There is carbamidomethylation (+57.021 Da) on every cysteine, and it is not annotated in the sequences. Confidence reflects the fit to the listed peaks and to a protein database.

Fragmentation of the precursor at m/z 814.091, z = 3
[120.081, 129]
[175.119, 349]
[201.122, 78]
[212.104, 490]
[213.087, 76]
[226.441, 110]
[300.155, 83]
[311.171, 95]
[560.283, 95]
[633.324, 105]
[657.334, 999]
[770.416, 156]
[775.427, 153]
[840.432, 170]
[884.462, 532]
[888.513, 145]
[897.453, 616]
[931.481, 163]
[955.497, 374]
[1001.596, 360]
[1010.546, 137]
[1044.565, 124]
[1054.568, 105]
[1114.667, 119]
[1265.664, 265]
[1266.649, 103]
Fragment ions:
m/z 120.081: immonium F
m/z 175.119: y1
m/z 212.104: internal-PN
m/z 300.155: b3
m/z 311.171: internal-PNV
m/z 560.283: y5
m/z 657.334: y6
m/z 770.416: y7
m/z 884.462: y8
m/z 931.481: b8
m/z 955.497: y9
m/z 1044.565: b9
m/z 1054.568: y10
m/z 1265.664: y12
Rank 1: LGEIEEFILMPNVANLPNVGDR (0.99)
PTMs: none
Calculated mass: 2439.2468 Da
Bonds covered: 11 of 21
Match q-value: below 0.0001
Protein: Clathrin heavy chain (A0A3Q7GJG3)
Location: 1197-1218

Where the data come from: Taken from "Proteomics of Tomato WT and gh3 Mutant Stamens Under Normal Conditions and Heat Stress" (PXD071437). organism=Solanum lycopersicum. Recorded for this sample: strain: Micro-Tom; material: stamens from 10 mm floral buds. Digestion of the proteins employed trypsin. Instrument | Q Exactive.